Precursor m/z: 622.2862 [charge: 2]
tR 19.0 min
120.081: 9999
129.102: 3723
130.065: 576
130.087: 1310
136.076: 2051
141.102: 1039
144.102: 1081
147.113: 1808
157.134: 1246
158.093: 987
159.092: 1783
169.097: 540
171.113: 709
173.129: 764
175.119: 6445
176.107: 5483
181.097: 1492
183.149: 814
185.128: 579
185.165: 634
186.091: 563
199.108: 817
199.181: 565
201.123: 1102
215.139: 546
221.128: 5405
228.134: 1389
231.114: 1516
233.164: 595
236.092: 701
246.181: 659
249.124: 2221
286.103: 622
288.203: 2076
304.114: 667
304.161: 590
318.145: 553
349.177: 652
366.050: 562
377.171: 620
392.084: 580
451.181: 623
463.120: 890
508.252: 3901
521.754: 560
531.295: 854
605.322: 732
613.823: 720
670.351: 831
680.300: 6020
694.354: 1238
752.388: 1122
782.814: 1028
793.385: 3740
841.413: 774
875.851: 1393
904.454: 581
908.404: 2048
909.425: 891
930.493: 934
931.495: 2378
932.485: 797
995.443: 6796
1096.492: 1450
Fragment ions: 175.119 (y1 +R), 508.252 (y4 +FAD), 680.300 (y6 +GD), 793.385 (y7 +L), 908.404 (y8 +D), 995.443 (y9 +S), 1096.492 (y10 +T), 249.124 (b2 +FT), 451.181 (b4 +SD), 158.093 (y1-NH3), 231.114 (b2-H2O), 318.145 (b3-H2O), 221.128 (a2), 171.113 (int(LG)), 286.103 (int(TSD-H2O)), 304.114 (int(TSD)), 120.081 (imm(F))
Top candidate: FTSDLGDFADR
Reliability: almost certain, 99%
Other possibilities: nothing close
Precursor error: +5.0 ppm
Explained intensity: 50%
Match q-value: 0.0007
Order taken from the database: G6-D7, F8-D10

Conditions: The proteins underwent trypsin digestion. The fragmentation method was HCD, and the measurements were made on Q Exactive HF.